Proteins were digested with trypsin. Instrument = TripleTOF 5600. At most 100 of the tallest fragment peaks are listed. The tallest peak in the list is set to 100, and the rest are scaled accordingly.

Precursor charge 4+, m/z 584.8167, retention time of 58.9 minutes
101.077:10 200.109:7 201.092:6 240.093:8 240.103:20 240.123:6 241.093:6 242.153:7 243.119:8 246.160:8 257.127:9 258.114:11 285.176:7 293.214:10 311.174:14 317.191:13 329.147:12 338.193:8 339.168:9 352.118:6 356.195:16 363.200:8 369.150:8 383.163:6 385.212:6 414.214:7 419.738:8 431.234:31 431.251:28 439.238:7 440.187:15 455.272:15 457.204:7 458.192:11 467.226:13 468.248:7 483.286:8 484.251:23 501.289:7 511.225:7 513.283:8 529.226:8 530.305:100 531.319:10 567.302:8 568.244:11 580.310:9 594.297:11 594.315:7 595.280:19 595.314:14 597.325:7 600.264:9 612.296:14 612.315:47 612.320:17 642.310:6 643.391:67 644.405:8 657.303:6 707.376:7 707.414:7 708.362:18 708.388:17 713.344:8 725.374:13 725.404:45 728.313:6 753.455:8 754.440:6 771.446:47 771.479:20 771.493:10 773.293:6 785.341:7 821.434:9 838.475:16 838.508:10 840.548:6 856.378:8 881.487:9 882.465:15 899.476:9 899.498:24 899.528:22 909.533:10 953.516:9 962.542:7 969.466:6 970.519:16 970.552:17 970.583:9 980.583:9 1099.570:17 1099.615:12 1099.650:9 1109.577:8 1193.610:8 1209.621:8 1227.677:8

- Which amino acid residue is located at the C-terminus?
  It is arginine (R).

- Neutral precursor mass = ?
  Neutral mass: 2335.238 Da; formula: (m/z − 1.00728) × 4.

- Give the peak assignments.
  246.160	y2
317.191	y3
431.234	y4
530.305	y5
643.391	y6
771.446	y7
899.498	y8
970.552	y9
1099.570	y10
1227.677	y11
356.195	b4
484.251	b5
612.315	b6
725.404	b7
838.475	b8
909.533	b9
980.583	b10
1109.577	b11
414.214	y4-NH3
513.283	y5-NH3
754.440	y7-NH3
882.465	y8-NH3
953.516	y9-NH3
1209.621	y11-H2O
338.193	b4-H2O
339.168	b4-NH3
467.226	b5-NH3
594.297	b6-H2O
595.280	b6-NH3
707.376	b7-H2O
708.362	b7-NH3
821.434	b8-NH3
962.542	b10-H2O
580.310	parent-H2O^4
201.092	internal-AE
242.153	internal-IQ
257.127	internal-QQ
258.114	internal-EQ
329.147	internal-AEQ
385.212	internal-LAAE
457.204	internal-QEAQ
458.192	internal-AEQE
483.286	internal-IQQL
644.405	y6 M+1

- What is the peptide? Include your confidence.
  QGGIQQLLAAEQEAQQIVNAAR [confident, 99%]

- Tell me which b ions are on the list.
  b4, b5, b6, b7, b8, b9, b10 and b11.

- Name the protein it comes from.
  V-type proton ATPase subunit G (LOC100282544, B4FMV3, Zea mays), residues 7 to 28; it is shared, with other genes numbering 2.

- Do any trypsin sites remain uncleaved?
  Missed cleavages: none.